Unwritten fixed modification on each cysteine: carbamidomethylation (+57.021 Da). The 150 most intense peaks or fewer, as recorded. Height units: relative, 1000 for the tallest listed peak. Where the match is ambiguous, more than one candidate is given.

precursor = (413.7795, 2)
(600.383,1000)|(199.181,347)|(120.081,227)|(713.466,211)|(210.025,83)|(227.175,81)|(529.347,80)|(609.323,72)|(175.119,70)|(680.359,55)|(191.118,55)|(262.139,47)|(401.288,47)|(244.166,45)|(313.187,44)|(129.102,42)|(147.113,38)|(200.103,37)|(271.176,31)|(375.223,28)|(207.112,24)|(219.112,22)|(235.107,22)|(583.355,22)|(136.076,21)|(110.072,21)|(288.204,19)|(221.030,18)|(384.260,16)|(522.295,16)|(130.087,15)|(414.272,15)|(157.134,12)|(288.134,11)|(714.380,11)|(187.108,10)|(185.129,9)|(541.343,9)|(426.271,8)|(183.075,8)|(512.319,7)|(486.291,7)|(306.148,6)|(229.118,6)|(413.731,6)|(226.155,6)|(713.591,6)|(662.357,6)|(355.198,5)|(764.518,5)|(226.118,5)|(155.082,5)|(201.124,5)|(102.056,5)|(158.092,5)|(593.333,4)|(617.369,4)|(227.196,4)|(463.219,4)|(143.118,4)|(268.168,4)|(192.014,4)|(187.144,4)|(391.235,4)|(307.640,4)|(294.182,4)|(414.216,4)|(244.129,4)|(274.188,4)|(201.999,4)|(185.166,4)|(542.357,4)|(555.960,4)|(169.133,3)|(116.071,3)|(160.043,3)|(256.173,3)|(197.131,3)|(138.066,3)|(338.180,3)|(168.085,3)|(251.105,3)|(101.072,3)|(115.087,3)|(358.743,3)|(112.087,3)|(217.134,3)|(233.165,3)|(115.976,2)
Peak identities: 175.119 [y1 +R] | 288.204 [y2 +I] | 401.288 [y3 +I] | 529.347 [y4 +Q] | 600.383 [y5 +A] | 713.466 [y6 +I] | 227.175 [b2 +II] | 426.271 [b4 +AQ] | 158.092 [y1-NH3] | 271.176 [y2-NH3] | 384.260 [y3-NH3] | 512.319 [y4-NH3] | 583.355 [y5-NH3] | 199.181 [a2] | 157.134 [int. IA-CO] | 185.129 [int. IA] | 200.103 [int. AQ] | 313.187 [int. IAQ] | 101.072 [Imm-Q] | 112.087 [Imm-R-NH3]
Assignment: IIAQIIR (prob. 0.95)
Theoretical neutral mass: 825.5436 Da | Precursor mass error: +1.0 ppm | Precursor neutral mass: 825.544 Da | Order not shown by the fragments: none

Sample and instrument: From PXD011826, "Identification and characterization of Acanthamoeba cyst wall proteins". The sample originates from Acanthamoeba castellanii str. Neff. The sample: strain: Neff; material: purified mature cyst walls. Enzymatic digestion was performed using trypsin.